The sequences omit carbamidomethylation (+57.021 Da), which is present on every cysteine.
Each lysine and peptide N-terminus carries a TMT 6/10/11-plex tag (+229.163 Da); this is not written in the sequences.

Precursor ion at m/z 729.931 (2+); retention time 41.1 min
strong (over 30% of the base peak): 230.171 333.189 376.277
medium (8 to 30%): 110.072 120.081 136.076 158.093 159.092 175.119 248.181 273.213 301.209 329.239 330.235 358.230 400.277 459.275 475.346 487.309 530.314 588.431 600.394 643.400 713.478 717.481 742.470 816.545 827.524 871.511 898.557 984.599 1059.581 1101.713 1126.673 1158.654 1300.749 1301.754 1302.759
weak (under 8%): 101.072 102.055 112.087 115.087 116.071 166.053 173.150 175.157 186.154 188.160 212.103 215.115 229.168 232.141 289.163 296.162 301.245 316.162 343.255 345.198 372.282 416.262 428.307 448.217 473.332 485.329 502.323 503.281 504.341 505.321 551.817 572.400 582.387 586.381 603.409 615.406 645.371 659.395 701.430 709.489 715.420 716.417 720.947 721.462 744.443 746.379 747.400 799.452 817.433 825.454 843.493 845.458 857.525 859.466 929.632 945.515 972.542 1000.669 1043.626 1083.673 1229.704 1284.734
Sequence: AVSLINAIDTGR
Estimated probability: 99%
Chemical formula: C60[13C]4H112N17[15N]O20
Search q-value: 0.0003
From protein: COMM domain-containing protein 10 (COMMD10, Q9Y6G5)
Organism: Homo sapiens
Labelled peaks: y1 175.119, y2 232.141, y3 333.189, y4 448.217, y7 746.379, y8 859.466, y9 972.542, y10 1059.581, y11 1158.654, b1 301.209, b2 400.277, b3 487.309, b4 600.394, b5 713.478, b6 827.524, b7 898.557, b9 1126.673, b11 1284.734, y1-NH3 158.093, y2-NH3 215.115, y3-NH3 316.162, b4-H2O 582.387, a1 273.213, a2 372.282, a4 572.400, R-NH3 immonium 112.087, tag ion 230.171

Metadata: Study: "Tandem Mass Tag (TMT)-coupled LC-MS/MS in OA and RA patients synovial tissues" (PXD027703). The sample analysed here came from Homo sapiens. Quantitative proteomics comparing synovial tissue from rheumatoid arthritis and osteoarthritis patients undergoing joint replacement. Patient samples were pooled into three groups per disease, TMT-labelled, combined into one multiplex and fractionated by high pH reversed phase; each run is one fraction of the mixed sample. Sample details: run type: fraction series; material: synovial tissue; mixed groups: rheumatoid arthritis pools and osteoarthritis pools; extract: high pH reversed-phase peptide fraction. Proteolysis was carried out with trypsin. Note that the data were acquired on Q Exactive with HCD fragmentation.